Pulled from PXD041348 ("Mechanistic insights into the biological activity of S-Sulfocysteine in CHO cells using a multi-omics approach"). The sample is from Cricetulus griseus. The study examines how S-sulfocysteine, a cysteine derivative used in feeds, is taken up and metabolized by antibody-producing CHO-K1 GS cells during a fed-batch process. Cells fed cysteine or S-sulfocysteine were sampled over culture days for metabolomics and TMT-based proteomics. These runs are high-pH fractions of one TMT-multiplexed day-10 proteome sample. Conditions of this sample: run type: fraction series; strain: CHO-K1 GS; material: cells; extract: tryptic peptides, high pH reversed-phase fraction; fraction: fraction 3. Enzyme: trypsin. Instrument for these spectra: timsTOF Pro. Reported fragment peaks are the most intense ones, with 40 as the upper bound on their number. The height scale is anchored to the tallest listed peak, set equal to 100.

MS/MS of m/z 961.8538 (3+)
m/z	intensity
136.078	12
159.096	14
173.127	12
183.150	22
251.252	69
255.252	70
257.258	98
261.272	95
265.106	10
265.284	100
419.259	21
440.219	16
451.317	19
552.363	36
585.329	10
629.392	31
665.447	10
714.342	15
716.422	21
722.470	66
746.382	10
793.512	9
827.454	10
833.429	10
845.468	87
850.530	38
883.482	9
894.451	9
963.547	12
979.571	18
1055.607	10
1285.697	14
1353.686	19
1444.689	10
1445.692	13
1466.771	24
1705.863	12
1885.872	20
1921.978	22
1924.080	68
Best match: [+304.2071]-NPLSEPLNDC[+57.0215]IFTVEGAGLTK[+304.2071]
How sure: 99%
Formula: C115[13C]14H209N27[15N]4O40S
Explained intensity: 34%
Backbone bonds with an ion: 13 of 20
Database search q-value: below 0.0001
Protein match: Protein-glutamine gamma-glutamyltransferase 2 (Tgm2, G3GXZ0)
Position in protein: 610-630
Taxon: Cricetulus griseus
Observed mass: 2882.540 Da
Residues whose order the peaks leave open: P2-L3, P6-L7, N8-C10, I11-V14
Fragment assignments: 419.259 -> b1+; 451.317 -> y1+; 552.363 -> y2+; 629.392 -> b3+; 665.447 -> y3+; 716.422 -> b4+; 722.470 -> y4+; 793.512 -> y5+; 827.454 -> b5-H2O+; 845.468 -> b5+; 850.530 -> y6+; 979.571 -> y7+; 1055.607 -> b7+; 1444.689 -> b10+; 1445.692 -> b10+ 13C